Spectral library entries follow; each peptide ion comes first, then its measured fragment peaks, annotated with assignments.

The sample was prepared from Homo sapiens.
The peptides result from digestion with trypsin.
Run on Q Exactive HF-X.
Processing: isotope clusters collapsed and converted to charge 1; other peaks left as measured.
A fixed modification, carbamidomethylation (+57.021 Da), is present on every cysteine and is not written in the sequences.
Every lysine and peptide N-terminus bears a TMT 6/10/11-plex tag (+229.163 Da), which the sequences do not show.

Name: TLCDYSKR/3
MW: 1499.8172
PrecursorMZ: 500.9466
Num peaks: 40
110.07 56
112.09 5 Imm-R-NH3
133.04 7 Imm-C(cam)
136.08 30 Imm-Y
158.09 6 y1-NH3
175.12 34 y1
213.39 7
230.17 55 cleaved tag
331.22 14 b1
376.28 25
388.24 10
444.30 16 b2
447.31 10
473.33 9
513.32 5
515.35 6 y2-NH3
530.22 5
559.33 26
576.35 6
602.38 12 y3-NH3
604.33 5 b3
624.34 11
628.35 7
668.39 6
696.39 23
705.40 10
719.36 49 b4
764.45 9
782.47 100 y4
845.54 7
1001.67 22
1057.53 5 y6
1170.61 7 y7
1184.57 6
1190.59 5
1271.66 8
1325.68 9
1327.68 9
1342.70 97
1500.82 100 p
Certainty: 99%

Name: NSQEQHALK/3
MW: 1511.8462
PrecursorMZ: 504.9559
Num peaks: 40
101.07 2 Imm-Q
102.05 2 Imm-E
110.07 21 Imm-H
155.12 2
175.12 2
209.10 2
213.64 2
221.10 2
230.17 13 cleaved tag
230.18 7
344.21 2 b1
358.23 2
376.28 10 y1
429.31 2
431.25 2 b2
448.27 2
455.79 2
473.26 2
487.33 6
488.31 14
489.36 12 y2
559.30 5 b3
560.40 13 y3
660.35 3 a4
679.40 2
688.35 9 b4
696.43 7
697.46 4 y4
705.37 2
788.41 3 a5
809.54 3
816.41 9 b5
837.53 2
850.54 4
854.56 6
908.44 2
925.47 2 a6
953.46 3 b6
1008.67 100
1024.50 2 b7
Certainty: 99%

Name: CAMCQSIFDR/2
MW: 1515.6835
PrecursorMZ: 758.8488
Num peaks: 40
120.08 9 Imm-F
158.09 7 y1-NH3
175.12 69 y1
188.16 6
230.17 66 cleaved tag
273.12 9 y2-NH3
289.10 6
362.21 12 a1
365.24 12
376.28 14
390.20 18 b1
393.23 34
420.19 7 y3-NH3
461.24 14 b2
464.31 7
492.30 26
505.32 8
592.28 18 b3
655.37 17
672.39 6
733.41 50
752.31 10 b4
755.43 7
783.42 23
844.44 6
880.37 11 b5
925.42 6 y7
949.39 11 b6-H2O
967.40 21 b6
1025.54 9
1056.46 7 y8
1124.61 6
1127.50 12 y9
1287.53 8
1342.58 8 b9
1358.56 41
1360.70 19
1361.57 35
1516.69 100 p
1516.83 40
Certainty: 99%

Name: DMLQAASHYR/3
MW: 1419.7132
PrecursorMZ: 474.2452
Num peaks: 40
110.07 8 Imm-H
120.08 6
157.10 3
158.09 8 y1-NH3
175.12 30 y1
178.05 14
179.04 7
230.17 31 cleaved tag
259.14 7
301.24 4
315.26 5
329.24 4
343.25 5
345.20 5 b1
376.28 14
472.30 7
476.24 9 b2
476.28 7
504.33 6
505.32 4
541.32 3
559.33 19
589.32 5 b3
605.33 5
617.42 4
619.41 4
644.42 6
672.41 11
704.35 3 y6
773.46 4
789.45 7
789.51 4
790.44 7
790.51 4
791.45 8
791.51 15
792.46 22
903.54 5
929.56 4
1420.86 100
Certainty: 99%

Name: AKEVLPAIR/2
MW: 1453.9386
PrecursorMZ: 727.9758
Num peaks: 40
110.07 8
120.08 2
136.08 3
173.15 1
175.12 15 y1
181.10 2
214.25 3
214.26 5
230.17 20 cleaved tag
248.18 2
271.18 2 y2-NH3
288.20 2 y2
301.21 1 b1
358.23 2
364.73 2
376.28 3
394.26 2
402.00 1
439.27 3 y4-NH3
443.79 4 b4^2
456.29 3 y4
471.31 1
542.35 2
565.00 2
584.38 5 b7^2
611.37 2
624.41 4
629.38 5
685.37 2
697.96 1
700.45 1
711.35 1
719.38 1
719.46 3 p-NH3^2
787.51 2 b3
886.58 3 b4
999.66 13 b5
1167.75 1 b7
1298.82 28
1454.95 100 p
Certainty: 99%

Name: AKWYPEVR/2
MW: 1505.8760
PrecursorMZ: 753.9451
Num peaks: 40
110.07 5
158.09 2 y1-NH3
158.14 2
173.15 2
175.12 20 y1
188.16 2
213.97 2
213.98 5
227.10 2
230.17 28 cleaved tag
248.18 2
257.16 2 y2-NH3
274.19 28 y2
301.21 3 b1
376.28 5
408.78 2
422.78 2
483.26 2 y4-NH3
490.31 3
500.28 4 y4
603.36 2
637.86 2
658.46 5 b2
663.35 3 y5
816.55 3 a3
844.55 4 b3
851.49 3
979.61 3 a4
1007.61 16 b4
1205.71 3 a6
1233.70 19 b6
1277.72 3
1332.74 2
1332.78 4 b7
1333.74 3
1348.75 57
1350.78 2
1446.85 4
1489.86 12
1506.88 100 p
Certainty: 99%